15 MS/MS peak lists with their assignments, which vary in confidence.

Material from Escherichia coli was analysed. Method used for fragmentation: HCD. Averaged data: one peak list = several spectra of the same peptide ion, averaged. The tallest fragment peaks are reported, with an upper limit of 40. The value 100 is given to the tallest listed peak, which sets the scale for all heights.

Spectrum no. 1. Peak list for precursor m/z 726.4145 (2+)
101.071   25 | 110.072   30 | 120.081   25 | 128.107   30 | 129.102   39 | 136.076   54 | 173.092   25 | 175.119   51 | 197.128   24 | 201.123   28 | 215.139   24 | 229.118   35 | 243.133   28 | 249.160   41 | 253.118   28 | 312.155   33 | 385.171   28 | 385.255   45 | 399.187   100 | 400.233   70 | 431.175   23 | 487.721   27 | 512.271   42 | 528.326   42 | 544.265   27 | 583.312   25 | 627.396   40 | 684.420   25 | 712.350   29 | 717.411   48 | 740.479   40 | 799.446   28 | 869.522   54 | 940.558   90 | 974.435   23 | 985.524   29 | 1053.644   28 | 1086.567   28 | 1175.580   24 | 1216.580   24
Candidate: [Acetyl]-LDQLAEIVKPQR (prob. 0.99)
Molecular formula: C64H110N18O20
Share of listed intensity explained: 53%
Organism: Escherichia coli
Fragment annotation: 101.07 = immonium Q; 128.11 = a1; 175.12 = y1; 243.13 = a2; 253.12 = b2-18; 399.19 = b3; 400.23 = y3; 512.27 = b4; 528.33 = y4; 583.31 = b5; 627.40 = y5; 712.35 = b6; 717.41 = precursor-18(2+); 740.48 = y6; 869.52 = y7; 940.56 = y8; 1053.64 = y9

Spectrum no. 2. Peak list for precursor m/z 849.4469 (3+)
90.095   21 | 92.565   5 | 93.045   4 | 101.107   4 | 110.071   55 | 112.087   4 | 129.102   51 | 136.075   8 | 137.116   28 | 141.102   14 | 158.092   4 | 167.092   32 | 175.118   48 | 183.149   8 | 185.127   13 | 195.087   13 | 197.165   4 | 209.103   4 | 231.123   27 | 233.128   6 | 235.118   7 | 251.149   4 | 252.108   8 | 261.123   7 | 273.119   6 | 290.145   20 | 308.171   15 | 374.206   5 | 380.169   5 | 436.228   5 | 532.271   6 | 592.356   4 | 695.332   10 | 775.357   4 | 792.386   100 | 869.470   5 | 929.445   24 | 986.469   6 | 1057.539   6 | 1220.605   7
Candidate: KVIGH[Carbamidomethyl]LAHGNLEYKHPYLEDR (prob. 0.80); or KVIGHLAH[Carbamidomethyl]GNLEYKHPYLEDR (prob. 0.05)
The doubt is over which residue is modified.
Organism: Escherichia coli
Fragment annotation (best match): 101.11 = a1; 110.07 = immonium H; 112.09 = immonium R-17; 136.08 = immonium Y; 158.09 = y1-17; 167.09 = internal-HG-28; 175.12 = y1; 185.13 = internal-LA; 195.09 = internal-HG; 209.10 = internal-AH; 233.13 = internal-PY-28; 235.12 = internal-HP; 252.11 = internal-GH[Carbamidomethyl]; 261.12 = internal-PY; 273.12 = y2-17; 290.15 = y2; 308.17 = internal-H[Carbamidomethyl]L; 374.21 = internal-PYL; 380.17 = internal-AHGN; 436.23 = internal-GH[Carbamidomethyl]LA; 532.27 = y4; 592.36 = b5; 695.33 = y5; 775.36 = y6-17; 792.39 = y6; 929.45 = y7; 1057.54 = y8; 1220.61 = y9

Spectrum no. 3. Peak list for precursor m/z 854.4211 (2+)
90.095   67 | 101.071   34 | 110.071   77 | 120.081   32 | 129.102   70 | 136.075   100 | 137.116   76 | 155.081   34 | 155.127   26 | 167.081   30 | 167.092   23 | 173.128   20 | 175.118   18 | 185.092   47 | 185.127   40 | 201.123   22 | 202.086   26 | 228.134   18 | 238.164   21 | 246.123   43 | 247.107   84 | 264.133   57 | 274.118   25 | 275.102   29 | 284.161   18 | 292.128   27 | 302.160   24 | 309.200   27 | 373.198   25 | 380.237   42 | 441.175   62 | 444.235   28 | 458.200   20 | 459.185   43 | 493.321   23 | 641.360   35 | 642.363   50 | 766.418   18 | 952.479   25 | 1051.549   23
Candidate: QYTTVVADTGDIAAM[Oxidation]K[Label:13C(6)15N(2)] (prob. 0.90)
Molecular formula: C66[13C]6H118N16[15N]2O27S
Share of listed intensity explained: 42%
Organism: Escherichia coli
Fragment annotation: 101.07 = a1; 136.08 = immonium Y; 137.12 = y1-18; 155.13 = y1; 238.16 = y2-64; 264.13 = a2; 274.12 = b2-18; 275.10 = b2-17; 292.13 = b2; 302.16 = y2; 309.20 = y3-64; 373.20 = y3; 380.24 = y4-64; 444.24 = y4; 493.32 = y5-64; 766.42 = y8-64; 952.48 = y10-64; 1051.55 = y11-64

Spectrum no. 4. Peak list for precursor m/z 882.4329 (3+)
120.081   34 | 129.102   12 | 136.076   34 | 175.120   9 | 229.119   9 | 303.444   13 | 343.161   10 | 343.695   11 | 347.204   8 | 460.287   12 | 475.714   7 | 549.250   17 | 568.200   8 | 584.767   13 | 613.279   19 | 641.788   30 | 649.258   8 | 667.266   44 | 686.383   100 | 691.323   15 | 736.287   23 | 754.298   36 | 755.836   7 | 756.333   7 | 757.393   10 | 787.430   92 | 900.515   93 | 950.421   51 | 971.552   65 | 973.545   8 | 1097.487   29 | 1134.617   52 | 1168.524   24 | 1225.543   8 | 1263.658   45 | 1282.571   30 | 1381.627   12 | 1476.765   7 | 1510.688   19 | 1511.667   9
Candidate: NHD[Carboxy]TGVSPVFAGGVEYAITPEIATR (prob. 0.90)
Molecular formula: C116H177N31O40
Share of listed intensity explained: 57%
Organism: Escherichia coli
Fragment annotation: 120.08 = immonium F; 136.08 = immonium Y; 175.12 = y1; 229.12 = internal-VE; 343.16 = internal-GGVE; 343.70 = y6(2+); 347.20 = y3; 460.29 = y4; 686.38 = y6; 787.43 = y7; 900.52 = y8; 971.55 = y9; 1134.62 = y10; 1263.66 = y11; 1476.77 = y14; 1511.67 = b15

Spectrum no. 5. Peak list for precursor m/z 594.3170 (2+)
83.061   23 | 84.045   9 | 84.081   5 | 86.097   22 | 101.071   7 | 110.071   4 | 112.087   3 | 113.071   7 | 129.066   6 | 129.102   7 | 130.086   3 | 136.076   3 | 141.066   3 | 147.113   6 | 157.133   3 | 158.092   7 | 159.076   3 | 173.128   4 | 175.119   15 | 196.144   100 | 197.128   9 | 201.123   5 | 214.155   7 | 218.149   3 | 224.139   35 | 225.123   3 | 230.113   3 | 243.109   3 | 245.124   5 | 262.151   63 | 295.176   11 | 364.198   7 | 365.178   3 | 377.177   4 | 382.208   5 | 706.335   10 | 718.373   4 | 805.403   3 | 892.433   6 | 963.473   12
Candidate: QISQ[Methyl]ELEQAK (prob. 0.50); or QITQELEQAK (prob. 0.05)
Fragment annotation (best match): 84.05 = immonium E-18; 84.08 = immonium K-17; 86.10 = immonium L/I; 101.07 = a1; 129.10 = y1-18; 130.09 = y1-17; 147.11 = y1; 201.12 = y2-17; 214.16 = a2; 218.15 = y2; 224.14 = b2-18; 225.12 = b2-17

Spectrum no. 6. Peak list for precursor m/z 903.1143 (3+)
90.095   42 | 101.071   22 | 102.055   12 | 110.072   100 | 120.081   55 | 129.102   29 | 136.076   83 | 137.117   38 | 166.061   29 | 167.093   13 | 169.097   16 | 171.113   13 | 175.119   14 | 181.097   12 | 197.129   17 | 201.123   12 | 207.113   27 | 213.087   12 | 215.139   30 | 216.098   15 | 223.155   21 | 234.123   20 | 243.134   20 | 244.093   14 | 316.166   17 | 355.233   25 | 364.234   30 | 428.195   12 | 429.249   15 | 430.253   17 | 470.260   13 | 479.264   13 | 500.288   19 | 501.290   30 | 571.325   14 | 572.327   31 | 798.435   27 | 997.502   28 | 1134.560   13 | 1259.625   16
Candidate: IHLFMGGVGNDGHIAFNEPASSLASR[Label:13C(6)15N(4)] (prob. 0.60)
Fragment annotation: 102.06 = immonium E; 110.07 = immonium H; 120.08 = immonium F; 223.16 = a2; 364.23 = b3; 798.44 = y8; 1259.63 = y12

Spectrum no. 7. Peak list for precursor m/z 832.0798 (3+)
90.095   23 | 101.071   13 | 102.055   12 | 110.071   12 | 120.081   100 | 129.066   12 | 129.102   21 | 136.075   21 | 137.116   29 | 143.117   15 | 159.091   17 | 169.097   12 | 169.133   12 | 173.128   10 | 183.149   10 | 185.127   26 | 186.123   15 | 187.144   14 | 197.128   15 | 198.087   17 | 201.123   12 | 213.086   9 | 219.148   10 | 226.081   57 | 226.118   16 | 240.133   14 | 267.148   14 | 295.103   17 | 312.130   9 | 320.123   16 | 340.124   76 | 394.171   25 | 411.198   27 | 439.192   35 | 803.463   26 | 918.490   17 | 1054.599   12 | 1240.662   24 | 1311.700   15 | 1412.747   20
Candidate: GNANVVFFDGITAGEK[Ammonia-loss]DFSTLVAR[Ammonia-loss] (prob. 0.60); or LDGLVNYADALRERSHEFM[Oxidation]NK (prob. 0.05)
Another sequence also explains some of the peaks.
Fragment annotation (best match): 102.06 = immonium E; 120.08 = immonium F; 226.08 = b3-17; 320.12 = internal-FDG; 340.12 = b4-17; 439.19 = b5-17

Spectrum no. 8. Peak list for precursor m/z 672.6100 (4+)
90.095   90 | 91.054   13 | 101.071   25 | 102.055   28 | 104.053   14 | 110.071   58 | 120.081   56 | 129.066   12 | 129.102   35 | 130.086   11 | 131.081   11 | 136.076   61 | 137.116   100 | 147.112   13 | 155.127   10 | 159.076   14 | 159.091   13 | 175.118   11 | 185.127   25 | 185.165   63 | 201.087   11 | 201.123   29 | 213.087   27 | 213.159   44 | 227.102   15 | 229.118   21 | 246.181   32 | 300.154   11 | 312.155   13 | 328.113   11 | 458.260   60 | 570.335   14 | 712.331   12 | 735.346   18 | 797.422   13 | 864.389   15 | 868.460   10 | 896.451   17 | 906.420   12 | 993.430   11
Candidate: QLEK[Label:13C(6)15N(2)]ELQQLKEQAAAQESANLSSK[Label:13C(6)15N(2)] (prob. 0.60)
Fragment annotation: 101.07 = a1; 102.06 = immonium E; 137.12 = y1-18; 155.13 = y1; 312.16 = y3-17; 712.33 = y14-18(2+)

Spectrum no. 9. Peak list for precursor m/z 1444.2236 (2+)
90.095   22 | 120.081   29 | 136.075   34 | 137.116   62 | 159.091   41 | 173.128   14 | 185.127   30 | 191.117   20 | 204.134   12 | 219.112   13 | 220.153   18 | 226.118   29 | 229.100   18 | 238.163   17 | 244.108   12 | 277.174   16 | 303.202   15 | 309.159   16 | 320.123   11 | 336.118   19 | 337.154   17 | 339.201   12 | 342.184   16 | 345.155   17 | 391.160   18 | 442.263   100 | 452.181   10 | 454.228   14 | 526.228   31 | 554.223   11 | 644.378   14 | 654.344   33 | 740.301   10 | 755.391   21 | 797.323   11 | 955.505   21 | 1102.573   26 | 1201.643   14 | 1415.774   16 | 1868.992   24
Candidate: AFDGYWGTK[Deamidated]PKIDTLVF[Deamidated]SITPDASVR[Deamidated] (prob. 0.60)
Fragment annotation: 120.08 = immonium F; 136.08 = immonium Y; 159.09 = immonium W; 191.12 = a2; 219.11 = b2; 320.12 = internal-FDG; 336.12 = internal-DGY; 345.16 = internal-WGT; 391.16 = b4; 526.23 = a5; 554.22 = b5; 740.30 = b6; 797.32 = b7

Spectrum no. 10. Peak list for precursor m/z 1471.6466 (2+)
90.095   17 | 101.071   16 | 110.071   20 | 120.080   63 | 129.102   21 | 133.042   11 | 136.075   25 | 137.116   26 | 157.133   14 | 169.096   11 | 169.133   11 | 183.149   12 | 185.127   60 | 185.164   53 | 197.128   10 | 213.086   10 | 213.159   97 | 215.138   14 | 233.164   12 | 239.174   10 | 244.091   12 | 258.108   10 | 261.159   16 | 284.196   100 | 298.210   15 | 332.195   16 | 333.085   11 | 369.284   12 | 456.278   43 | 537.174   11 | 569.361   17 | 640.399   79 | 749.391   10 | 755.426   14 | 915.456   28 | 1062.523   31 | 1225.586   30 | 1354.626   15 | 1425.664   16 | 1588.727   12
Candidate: LVALFGC[Carbamidomethyl]GDQEDYAEYFC[Carboxymethyl]DALGTIR[Carboxymethyl] (prob. 0.60)
Fragment annotation: 101.07 = immonium Q; 120.08 = immonium F; 133.04 = immonium C(cam); 136.08 = immonium Y; 185.16 = a2; 213.16 = b2; 284.20 = b3; 332.20 = internal-ALF; 333.09 = internal-C[Carbamidomethyl]GD; 915.46 = b9-18

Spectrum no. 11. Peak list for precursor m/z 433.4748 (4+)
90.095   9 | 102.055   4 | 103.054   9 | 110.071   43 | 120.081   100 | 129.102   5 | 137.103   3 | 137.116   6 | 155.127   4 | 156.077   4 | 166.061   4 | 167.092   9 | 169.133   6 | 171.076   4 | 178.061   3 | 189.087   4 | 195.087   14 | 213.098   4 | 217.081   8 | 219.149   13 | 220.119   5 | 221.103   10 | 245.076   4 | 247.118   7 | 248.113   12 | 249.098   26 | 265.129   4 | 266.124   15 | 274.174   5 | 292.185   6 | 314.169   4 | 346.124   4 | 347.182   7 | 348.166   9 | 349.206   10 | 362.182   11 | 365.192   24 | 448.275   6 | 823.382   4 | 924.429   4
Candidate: QHVPVFVTDEMVGHK[Label:13C(6)15N(2)] (prob. 0.99)
Molecular formula: C71[13C]6H119N19[15N]2O22S
Share of listed intensity explained: 76%
Organism: Escherichia coli
Fragment annotation: 102.06 = immonium E; 110.07 = immonium H; 120.08 = immonium F; 137.12 = y1-18; 155.13 = y1; 167.09 = internal-GH-28; 189.09 = internal-TD-28; 195.09 = internal-GH; 217.08 = internal-TD; 245.08 = internal-DE; 248.11 = b2-18; 249.10 = b2-17; 266.12 = b2; 274.17 = y2-18; 292.19 = y2; 346.12 = internal-TDE; 347.18 = b3-18; 348.17 = b3-17; 349.21 = y3; 365.19 = b3; 448.28 = y4; 823.38 = y7; 924.43 = y8

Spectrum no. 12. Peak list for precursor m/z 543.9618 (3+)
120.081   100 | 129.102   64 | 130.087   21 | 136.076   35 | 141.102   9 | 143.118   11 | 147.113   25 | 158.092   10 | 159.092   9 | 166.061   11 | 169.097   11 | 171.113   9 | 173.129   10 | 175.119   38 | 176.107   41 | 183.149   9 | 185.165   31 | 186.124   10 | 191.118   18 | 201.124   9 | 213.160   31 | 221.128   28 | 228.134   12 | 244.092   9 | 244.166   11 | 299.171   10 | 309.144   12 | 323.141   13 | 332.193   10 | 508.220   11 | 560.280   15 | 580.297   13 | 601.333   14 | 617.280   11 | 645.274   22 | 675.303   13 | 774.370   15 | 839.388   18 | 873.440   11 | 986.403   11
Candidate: [Formyl]-GVHEGHVAAEVIAGKK (prob. 0.60)
Fragment annotation: 129.10 = y1-18; 130.09 = y1-17; 147.11 = y1; 323.14 = b6(2+); 508.22 = b5; 617.28 = a6; 645.27 = b6

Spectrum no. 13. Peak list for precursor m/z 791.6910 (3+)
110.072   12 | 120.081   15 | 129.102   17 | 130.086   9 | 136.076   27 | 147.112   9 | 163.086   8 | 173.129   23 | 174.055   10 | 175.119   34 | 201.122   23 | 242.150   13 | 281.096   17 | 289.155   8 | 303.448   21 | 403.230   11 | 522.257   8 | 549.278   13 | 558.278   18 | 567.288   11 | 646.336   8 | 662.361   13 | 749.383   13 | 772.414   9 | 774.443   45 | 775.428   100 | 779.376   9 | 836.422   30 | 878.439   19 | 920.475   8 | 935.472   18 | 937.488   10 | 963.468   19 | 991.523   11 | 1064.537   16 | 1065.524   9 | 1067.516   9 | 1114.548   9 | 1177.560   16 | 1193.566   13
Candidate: DSM[Oxidation]DNSKTVWEEVSGGLDIM[Oxidation]K (prob. 0.80); or DSMDNSKTVW[Oxidation]EEVSGGLDIM[Oxidation]K (prob. 0.10)
The doubt is over which residue is modified.
Organism: Escherichia coli
Fragment annotation (best match): 129.10 = y1-18; 130.09 = y1-17; 147.11 = y1; 522.26 = y4; 749.38 = y7; 772.41 = y8-64; 836.42 = y8; 1193.57 = y11

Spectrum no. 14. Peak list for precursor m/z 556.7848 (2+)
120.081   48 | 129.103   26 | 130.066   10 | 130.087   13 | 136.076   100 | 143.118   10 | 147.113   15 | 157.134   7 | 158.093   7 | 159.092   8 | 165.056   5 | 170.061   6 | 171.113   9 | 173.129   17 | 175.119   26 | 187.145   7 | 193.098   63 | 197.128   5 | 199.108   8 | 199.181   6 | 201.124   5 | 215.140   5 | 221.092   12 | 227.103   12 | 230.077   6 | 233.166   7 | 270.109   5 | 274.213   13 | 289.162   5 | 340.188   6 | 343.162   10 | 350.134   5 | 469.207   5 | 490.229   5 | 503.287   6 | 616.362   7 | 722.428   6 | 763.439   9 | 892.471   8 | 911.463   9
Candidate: GYEFINDI[Methyl]K (prob. 0.99)
Molecular formula: C52H77N11O16
Share of listed intensity explained: 64%
Organism: Escherichia coli
Fragment annotation: 120.08 = immonium F; 129.10 = y1-18; 130.09 = y1-17; 136.08 = immonium Y; 147.11 = y1; 193.10 = a2; 221.09 = b2; 230.08 = internal-ND; 274.21 = y2; 343.16 = internal-IND; 350.13 = b3; 490.23 = internal-FIND; 503.29 = y4; 616.36 = y5; 763.44 = y6; 892.47 = y7

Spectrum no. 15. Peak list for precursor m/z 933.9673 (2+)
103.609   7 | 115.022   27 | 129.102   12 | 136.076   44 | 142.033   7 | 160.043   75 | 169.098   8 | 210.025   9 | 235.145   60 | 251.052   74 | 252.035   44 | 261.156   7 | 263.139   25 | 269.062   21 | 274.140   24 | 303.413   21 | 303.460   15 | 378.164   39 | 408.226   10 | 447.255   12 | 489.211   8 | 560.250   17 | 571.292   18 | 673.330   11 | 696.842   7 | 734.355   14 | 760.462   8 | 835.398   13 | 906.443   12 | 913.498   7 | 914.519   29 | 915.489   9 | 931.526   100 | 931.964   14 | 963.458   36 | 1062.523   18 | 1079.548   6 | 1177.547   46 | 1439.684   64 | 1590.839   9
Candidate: DLVKYADVGATYYFNK (prob. 0.99)
Molecular formula: C88H127N19O26
Share of listed intensity explained: 23%
Fragment annotation: 129.10 = y1-18; 136.08 = immonium Y; 261.16 = y2; 408.23 = y3; 571.29 = y4; 734.36 = y5; 835.40 = y6; 906.44 = y7; 963.46 = y8; 1062.52 = y9; 1177.55 = y10